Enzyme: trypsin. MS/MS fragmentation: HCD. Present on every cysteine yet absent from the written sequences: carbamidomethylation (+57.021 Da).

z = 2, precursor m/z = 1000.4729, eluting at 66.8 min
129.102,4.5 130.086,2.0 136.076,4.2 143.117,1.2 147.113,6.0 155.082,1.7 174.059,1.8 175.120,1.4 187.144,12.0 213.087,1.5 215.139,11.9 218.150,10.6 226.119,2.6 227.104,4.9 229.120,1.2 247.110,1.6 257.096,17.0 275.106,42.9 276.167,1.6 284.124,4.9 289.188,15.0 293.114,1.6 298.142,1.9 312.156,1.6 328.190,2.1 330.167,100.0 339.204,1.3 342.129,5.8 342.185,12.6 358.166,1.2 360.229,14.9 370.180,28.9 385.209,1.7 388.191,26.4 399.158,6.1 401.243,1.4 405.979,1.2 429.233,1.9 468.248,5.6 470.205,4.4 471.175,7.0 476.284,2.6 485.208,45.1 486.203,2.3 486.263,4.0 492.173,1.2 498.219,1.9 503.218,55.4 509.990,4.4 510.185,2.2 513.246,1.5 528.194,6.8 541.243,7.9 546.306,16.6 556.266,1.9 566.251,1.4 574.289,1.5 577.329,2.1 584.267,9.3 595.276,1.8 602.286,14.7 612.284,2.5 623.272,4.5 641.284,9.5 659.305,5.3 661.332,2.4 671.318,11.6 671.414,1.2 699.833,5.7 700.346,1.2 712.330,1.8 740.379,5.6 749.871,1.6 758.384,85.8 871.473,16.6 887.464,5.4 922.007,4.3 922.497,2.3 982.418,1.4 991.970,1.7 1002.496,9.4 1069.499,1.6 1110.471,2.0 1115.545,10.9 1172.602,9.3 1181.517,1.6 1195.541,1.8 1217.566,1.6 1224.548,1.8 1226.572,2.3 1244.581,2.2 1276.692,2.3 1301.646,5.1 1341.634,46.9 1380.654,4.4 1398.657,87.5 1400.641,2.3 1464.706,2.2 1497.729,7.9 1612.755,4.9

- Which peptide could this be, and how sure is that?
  {"[+42.0106]-MTLDVGPEDELPDWAAAK": 0.99}

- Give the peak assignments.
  {"y1-H2O": 129.10, "y1-NH3": 130.09, "y1": 147.11, "GP internal": 155.08, "b1": 174.06, "TL-CO internal": 187.14, "PD internal": 213.09, "TL internal": 215.14, "y2": 218.15, "PE internal": 227.10, "LD internal": 229.12, "a2": 247.11, "b2-H2O": 257.10, "b2": 275.11, "GPE internal": 284.12, "y3": 289.19, "TLD-H2O internal": 312.16, "LDV internal": 328.19, "TLD internal": 330.17, "PED internal": 342.13, "b3-H2O": 370.18, "LDVG internal": 385.21, "b3": 388.19, "TLDV internal": 429.23, "PDWA internal": 470.21, "PEDE internal": 471.18, "b4-H2O": 485.21, "b4": 503.22, "PDWAA internal": 541.24, "y5": 546.31, "a5": 574.29, "b5": 602.29, "b6": 659.31, "y6": 661.33, "y12++": 671.32, "y13++": 699.83, "y7-H2O": 740.38, "y7": 758.38, "y8": 871.47, "b9-H2O": 982.42, "y10": 1115.55, "b11-H2O": 1224.55, "y11-H2O": 1226.57, "y11": 1244.58, "y12": 1341.63, "y13-H2O": 1380.65, "y13": 1398.66, "y14": 1497.73, "y15": 1612.76}

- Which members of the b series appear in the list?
  b1, b2, b3, b4, b5 and b6.